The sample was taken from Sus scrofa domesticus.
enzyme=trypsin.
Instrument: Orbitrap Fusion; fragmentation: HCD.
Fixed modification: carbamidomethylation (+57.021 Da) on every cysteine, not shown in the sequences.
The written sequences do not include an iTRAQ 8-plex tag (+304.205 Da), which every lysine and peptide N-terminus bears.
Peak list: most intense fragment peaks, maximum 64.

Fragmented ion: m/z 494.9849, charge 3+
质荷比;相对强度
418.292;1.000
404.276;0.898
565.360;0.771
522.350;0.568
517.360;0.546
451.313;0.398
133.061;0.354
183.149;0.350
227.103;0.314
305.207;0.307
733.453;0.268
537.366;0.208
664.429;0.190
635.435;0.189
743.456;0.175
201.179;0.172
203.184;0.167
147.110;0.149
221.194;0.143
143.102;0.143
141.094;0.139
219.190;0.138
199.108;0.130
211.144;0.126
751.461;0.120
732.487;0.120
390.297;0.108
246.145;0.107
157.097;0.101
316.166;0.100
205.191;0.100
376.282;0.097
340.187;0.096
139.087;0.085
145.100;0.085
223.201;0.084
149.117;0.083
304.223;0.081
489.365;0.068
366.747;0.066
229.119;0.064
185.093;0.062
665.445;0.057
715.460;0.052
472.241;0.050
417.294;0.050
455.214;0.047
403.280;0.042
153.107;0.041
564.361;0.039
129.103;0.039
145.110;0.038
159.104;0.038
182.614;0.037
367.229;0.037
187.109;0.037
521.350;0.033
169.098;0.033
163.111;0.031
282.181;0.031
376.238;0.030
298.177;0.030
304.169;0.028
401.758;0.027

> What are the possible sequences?
LFVSPLAK
Conf.: very high

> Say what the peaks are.
451.31 (y(1)); 522.35 (y(2)); 635.44 (y(3)); 732.49 (y(4)); 366.75 (y(4)^2); 418.29 (b(1)); 565.36 (b(2)); 664.43 (b(3)); 751.46 (b(4)); 715.46 (y(4)-NH3); 733.45 (b(4)-H2O); 390.30 (a(1)); 537.37 (a(2)); 282.18 (int. PLA); 298.18 (int. SPL)